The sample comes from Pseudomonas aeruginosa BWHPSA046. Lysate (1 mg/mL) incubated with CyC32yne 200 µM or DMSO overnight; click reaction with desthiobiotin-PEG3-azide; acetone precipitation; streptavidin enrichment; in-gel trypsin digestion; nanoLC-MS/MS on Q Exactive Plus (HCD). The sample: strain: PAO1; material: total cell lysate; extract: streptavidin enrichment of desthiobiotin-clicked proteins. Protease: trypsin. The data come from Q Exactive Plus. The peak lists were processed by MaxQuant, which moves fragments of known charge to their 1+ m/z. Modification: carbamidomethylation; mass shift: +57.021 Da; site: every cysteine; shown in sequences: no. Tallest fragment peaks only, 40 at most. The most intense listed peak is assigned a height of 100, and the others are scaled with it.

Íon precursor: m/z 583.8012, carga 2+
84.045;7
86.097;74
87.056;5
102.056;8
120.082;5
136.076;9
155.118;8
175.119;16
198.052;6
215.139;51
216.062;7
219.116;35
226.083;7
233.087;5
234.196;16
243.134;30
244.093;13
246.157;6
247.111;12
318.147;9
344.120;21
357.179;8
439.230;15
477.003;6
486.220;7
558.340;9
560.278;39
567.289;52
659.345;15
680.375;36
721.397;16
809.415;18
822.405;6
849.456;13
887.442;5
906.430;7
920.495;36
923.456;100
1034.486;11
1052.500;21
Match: M[+15.9949]VAQYAIAGAR [0.85]; else something else [0.15]
Mods: oxidation on M1
Formula: C50H83N15O15S
Monoisotopic mass: 1165.5914 Da
Error: -3.0 ppm
Matched intensity: 31%
Cleavages seen: 6 of 10
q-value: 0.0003
Precursor neutral mass: 1165.588 Da
Order not shown by the fragments: M1-V2, A6-G9
Labelled peaks:
86.097,L/I immonium
920.495,y9
219.116,a2
175.119,y1
721.397,y7
849.456,y8
247.111,b2
136.076,Y immonium
318.147,b3
558.340,y6
84.045,Q-NH3 immonium
246.157,y2